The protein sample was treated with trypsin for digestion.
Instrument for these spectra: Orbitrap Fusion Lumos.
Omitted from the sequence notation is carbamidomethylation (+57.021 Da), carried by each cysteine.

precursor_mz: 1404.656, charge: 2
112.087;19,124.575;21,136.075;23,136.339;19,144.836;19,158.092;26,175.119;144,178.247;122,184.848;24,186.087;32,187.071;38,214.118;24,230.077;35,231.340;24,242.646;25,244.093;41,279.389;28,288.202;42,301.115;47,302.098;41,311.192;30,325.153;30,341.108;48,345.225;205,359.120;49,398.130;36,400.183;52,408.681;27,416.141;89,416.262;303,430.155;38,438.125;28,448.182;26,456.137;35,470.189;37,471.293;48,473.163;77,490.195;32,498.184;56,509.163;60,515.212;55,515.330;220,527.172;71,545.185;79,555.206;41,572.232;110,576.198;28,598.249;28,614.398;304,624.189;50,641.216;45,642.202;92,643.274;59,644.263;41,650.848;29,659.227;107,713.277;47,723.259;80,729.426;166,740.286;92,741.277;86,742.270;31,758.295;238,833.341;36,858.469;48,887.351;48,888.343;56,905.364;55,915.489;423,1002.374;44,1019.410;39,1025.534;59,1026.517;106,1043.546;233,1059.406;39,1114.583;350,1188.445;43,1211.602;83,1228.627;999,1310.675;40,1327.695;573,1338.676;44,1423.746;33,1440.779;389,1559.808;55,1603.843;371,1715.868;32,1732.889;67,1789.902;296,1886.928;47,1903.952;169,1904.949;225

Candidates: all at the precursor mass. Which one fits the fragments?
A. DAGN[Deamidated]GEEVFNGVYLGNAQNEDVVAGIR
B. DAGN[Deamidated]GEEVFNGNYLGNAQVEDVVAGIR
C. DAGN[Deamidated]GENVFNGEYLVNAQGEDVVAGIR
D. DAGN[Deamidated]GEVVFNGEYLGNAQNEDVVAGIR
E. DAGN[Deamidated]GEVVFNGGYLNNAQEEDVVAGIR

Result: C, DAGN[Deamidated]GENVFNGEYLVNAQGEDVVAGIR. b and y ions matched: 13 for A, 16 for B, 27 for C, 14 for D and 14 for E.

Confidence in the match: 0.99
Fragment matches:
y12	1228.627
y13	1327.695
y9	915.489
y14	1440.779
y15	1603.843
y11	1114.583
y6	614.398
y4	416.262
y17	1789.902
b8	758.295
y10	1043.546
y18 iso1	1904.949
y5	515.330
y3	345.225
y18	1903.952
y7	729.426
y1	175.119
b7	659.227
y10-NH3	1026.517
b7-NH3	642.202
b8-H2O	740.286
b5	416.141
y12-NH3	1211.602
b6	545.185
b6-H2O	527.172
y16	1732.889
y10-H2O	1025.534
b9-NH3	888.343
b9	905.364
internal GENV	400.183
b4	359.120
b4-H2O	341.108
b9-H2O	887.351
y8	858.469
internal GEN	301.115
y18-NH3	1886.928
b7-H2O	641.216
b10-NH3	1002.374
b12-NH3	1188.445
y2	288.202
b3	244.093
internal N[Deamidated]GE	302.098
y13-NH3	1310.675
b11-NH3	1059.406
b10	1019.410
internal QGED	430.155
b2	187.071
b5-H2O	398.130
internal GN[Deamidated]G	230.077
y14-NH3	1423.746
y16-NH3	1715.868
internal NA	186.087
y1-NH3	158.092
internal FNGE	448.182
internal NV	214.118
imm Y	136.075
imm R-NH3	112.087